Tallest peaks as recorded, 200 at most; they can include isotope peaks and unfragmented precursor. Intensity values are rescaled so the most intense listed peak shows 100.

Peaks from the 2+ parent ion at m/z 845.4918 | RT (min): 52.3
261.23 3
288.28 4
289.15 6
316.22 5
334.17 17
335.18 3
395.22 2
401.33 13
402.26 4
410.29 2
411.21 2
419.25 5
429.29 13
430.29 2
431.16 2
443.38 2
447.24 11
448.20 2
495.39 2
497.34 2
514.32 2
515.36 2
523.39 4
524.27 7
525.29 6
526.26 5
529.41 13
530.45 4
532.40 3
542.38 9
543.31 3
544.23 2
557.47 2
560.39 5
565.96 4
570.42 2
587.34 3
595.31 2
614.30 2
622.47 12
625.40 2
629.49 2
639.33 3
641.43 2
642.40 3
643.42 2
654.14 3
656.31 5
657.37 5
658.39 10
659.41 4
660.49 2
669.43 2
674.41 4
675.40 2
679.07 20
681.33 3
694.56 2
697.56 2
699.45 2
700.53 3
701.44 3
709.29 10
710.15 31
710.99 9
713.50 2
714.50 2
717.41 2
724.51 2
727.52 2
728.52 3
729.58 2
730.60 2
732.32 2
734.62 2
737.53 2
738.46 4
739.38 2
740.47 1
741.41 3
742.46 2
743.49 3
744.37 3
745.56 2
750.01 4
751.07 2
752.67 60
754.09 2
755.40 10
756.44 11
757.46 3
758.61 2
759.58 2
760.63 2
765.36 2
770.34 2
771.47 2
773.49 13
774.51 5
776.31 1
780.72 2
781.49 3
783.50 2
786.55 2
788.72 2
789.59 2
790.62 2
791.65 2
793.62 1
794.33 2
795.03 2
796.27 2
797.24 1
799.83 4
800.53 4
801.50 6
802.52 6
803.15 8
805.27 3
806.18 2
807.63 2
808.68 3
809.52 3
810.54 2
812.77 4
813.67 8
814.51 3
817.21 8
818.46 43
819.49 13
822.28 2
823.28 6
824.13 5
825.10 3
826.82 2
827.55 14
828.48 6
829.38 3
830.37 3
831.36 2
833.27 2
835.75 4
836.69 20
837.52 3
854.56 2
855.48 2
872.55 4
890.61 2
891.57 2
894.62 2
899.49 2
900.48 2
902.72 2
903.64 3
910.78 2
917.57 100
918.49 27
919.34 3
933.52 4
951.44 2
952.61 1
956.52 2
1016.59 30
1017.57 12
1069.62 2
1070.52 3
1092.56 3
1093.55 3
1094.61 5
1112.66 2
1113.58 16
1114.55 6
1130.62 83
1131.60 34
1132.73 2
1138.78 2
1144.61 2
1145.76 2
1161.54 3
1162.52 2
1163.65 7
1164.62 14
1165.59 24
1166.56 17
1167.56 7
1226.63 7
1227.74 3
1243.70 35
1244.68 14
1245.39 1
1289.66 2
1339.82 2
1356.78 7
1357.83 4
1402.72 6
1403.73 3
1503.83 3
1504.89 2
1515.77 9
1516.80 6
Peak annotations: 288.28 is y2 | 316.22 is b3-H2O | 334.17 is b3 | 401.33 is y3 | 402.26 is y3 iso1 | 419.25 is a4 | 429.29 is b4-H2O | 430.29 is b4-H2O iso1 | 447.24 is b4 | 448.20 is b4 iso1 | 529.41 is y4 | 530.45 is y4 iso1 | 532.40 is a5 | 542.38 is b5-H2O | 543.31 is b5-H2O iso1 | 560.39 is b5 | 622.47 is y10++ | 641.43 is y5-NH3 | 656.31 is b6-H2O | 658.39 is y5 | 659.41 is y5 iso1 | 674.41 is b6 | 675.40 is b6 iso1 | 679.07 is y11++ | 752.67 is y12++ | 755.40 is b7-H2O | 756.44 is b7-NH3 | 757.46 is b7-NH3 iso1 | 773.49 is b7 | 774.51 is b7 iso1 | 818.46 is y6 | 819.49 is y6 iso1 | 836.69 is parent-H2O++ | 854.56 is b8-H2O | 855.48 is b8-NH3 | 872.55 is b8 | 900.48 is y7-NH3 | 917.57 is y7 | 918.49 is y7 iso1 | 1016.59 is y8 | 1017.57 is y8 iso1 | 1112.66 is y9-H2O | 1113.58 is y9-NH3 | 1114.55 is y9-NH3 iso1 | 1130.62 is y9 | 1131.60 is y9 iso1 | 1161.54 is b10 | 1162.52 is b10 iso1 | 1243.70 is y10 | 1244.68 is y10 iso1 | 1289.66 is b11 | 1356.78 is y11 | 1357.83 is y11 iso1 | 1402.72 is b12 | 1403.73 is b12 iso1 | 1503.83 is y12 | 1504.89 is y12 iso1 | 1515.77 is b13 | 1516.80 is b13 iso1
Top hit: SVFLLNVVC[+57.0215]EKLIR
Confidence: near certain, 99%
Theoretical neutral mass: 1688.9647 Da | Precursor error: +2.5 ppm | Cleavages seen: 12 of 13 | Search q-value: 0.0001 | Order taken from the database: S1-V2

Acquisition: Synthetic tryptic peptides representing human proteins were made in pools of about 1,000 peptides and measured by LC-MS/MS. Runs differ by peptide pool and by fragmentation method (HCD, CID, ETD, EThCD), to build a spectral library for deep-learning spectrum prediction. Sample conditions: run type: standard; material: synthetic tryptic peptide pool. The measurements used Orbitrap Fusion ETD as the mass spectrometer and CID for fragmentation. The fragment scans are low resolution (about ±0.5 m/z). The peptides are synthetic standards.